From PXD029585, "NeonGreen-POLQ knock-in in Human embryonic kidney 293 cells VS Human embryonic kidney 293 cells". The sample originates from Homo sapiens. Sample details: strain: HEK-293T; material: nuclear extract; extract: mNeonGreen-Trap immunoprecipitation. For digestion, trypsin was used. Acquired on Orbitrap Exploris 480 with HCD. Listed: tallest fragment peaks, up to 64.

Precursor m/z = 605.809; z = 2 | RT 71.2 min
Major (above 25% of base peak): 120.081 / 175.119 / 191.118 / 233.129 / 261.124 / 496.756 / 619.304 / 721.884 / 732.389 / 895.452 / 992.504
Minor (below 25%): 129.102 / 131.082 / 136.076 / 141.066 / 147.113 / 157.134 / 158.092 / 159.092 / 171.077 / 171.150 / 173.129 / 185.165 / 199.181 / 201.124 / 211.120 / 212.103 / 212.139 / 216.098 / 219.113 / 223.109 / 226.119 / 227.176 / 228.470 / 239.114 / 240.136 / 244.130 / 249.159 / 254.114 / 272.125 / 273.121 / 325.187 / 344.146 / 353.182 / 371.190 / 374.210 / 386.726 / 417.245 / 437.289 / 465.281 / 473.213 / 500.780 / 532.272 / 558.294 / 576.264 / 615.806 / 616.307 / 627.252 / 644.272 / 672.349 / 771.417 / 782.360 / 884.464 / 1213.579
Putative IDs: {"AFPYLSDLER": "99%"}
PTMs: none | Chemical formula: C56H83N13O17 | Monoisotopic mass: 1209.6030 Da | Backbone bonds with an ion: 7 of 9 | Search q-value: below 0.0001 | Measured neutral mass: 1209.603 Da | Order not fixed by the main ion series: A1-F2, L8-E9
Annotated peaks:
732.389 → y6
895.452 → y7
992.504 → y8
233.129 → internal-PY-CO
120.081 → F immonium
619.304 → y5
191.118 → a2
261.124 → internal-PY
496.756 → y8 2+
175.119 → y1
417.245 → y3
136.076 → Y immonium
374.210 → internal-PYL
219.113 → b2
532.272 → y4
201.124 → internal-LS
173.129 → internal-LS-CO
158.092 → y1-NH3
576.264 → internal-PYLSD